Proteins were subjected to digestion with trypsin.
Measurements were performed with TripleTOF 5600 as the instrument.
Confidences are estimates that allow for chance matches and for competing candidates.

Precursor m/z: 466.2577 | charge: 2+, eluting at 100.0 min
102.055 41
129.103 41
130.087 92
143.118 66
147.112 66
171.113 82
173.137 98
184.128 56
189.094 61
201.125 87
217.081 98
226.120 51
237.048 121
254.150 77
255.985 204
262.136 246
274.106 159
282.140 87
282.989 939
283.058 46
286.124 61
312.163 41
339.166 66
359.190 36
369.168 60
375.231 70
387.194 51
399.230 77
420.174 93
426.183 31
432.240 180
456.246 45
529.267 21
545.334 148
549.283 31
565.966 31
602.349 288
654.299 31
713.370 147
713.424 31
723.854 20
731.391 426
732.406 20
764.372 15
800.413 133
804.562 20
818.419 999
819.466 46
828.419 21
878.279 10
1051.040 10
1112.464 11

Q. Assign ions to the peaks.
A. 147.112: y1+; 262.136: y2+; 375.231: y3+; 432.240: y4+; 545.334: y5+; 602.349: y6+; 731.391: y7+; 818.419: y8+; 201.125: b2+; 387.194: b4+; 129.103: y1-H2O+; 130.087: y1-NH3+; 713.370: y7-H2O+; 800.413: y8-H2O+; 359.190: a4+; 143.118: GL-CO internal; 171.113: GL internal; 217.081: SE internal; 102.055: imm. E

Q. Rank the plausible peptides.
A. ISEGLGLDK [high]

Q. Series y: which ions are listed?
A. y1, y2, y3, y4, y5, y6, y7 and y8.